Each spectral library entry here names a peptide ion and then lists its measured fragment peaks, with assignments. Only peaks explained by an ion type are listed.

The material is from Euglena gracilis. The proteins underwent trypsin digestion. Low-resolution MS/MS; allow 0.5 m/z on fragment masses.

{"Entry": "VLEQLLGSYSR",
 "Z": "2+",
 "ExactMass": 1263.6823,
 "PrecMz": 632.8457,
 "mz_values": [569.2, 682.3, 736.4, 795.4, 923.5, 1052.5],
 "intensity_values": [75, 100, 8, 59, 47, 43],
 "label": ["y5", "y6", "b7-NH3", "y7", "y8", "y9"]}
Estimated confidence: 98%

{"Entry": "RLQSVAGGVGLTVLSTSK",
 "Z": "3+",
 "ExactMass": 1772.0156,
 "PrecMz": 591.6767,
 "mz_values": [335.2, 422.2, 435.2, 485.3, 519.8, 535.3, 567.3, 570.8, 584.3, 585.7, 595.3, 627.3, 634.4, 638.4, 712.4, 735.4, 736.4, 769.4, 848.5, 905.5],
 "intensity_values": [9, 10, 16, 16, 8, 46, 7, 8, 20, 8, 7, 7, 7, 7, 22, 78, 14, 100, 7, 44],
 "label": ["y3", "y4", "b9 2+", "b4", "b11 2+", "y5", "b5-NH3", "b12 2+", "b5", "parent-H2O 3+", "y13 2+", "a6", "y6", "b6-NH3", "b7", "y7", "y7 M+1", "b8", "y8", "y9"]}
Estimated confidence: 99%

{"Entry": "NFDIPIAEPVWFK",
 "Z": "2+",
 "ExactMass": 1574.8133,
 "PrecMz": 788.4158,
 "mz_values": [234.1, 245.1, 262.1, 359.1, 377.1, 378.1, 462.2, 473.2, 480.2, 490.2, 491.2, 543.8, 600.3, 676.4, 805.4, 876.5, 877.4, 989.5, 1086.6, 1314.7],
 "intensity_values": [7, 4, 23, 3, 71, 9, 11, 4, 3, 20, 3, 15, 3, 22, 5, 6, 3, 3, 100, 2],
 "label": ["a2", "b2-NH3", "b2", "b3-H2O", "b3", "b3 M+1", "a4 or y3-H2O", "b4-NH3", "y3", "b4", "b4 M+1", "y9 2+", "y10 2+", "y5", "y6", "y7", "y7 M+1", "y8", "y9", "y11"]}
Estimated confidence: 99%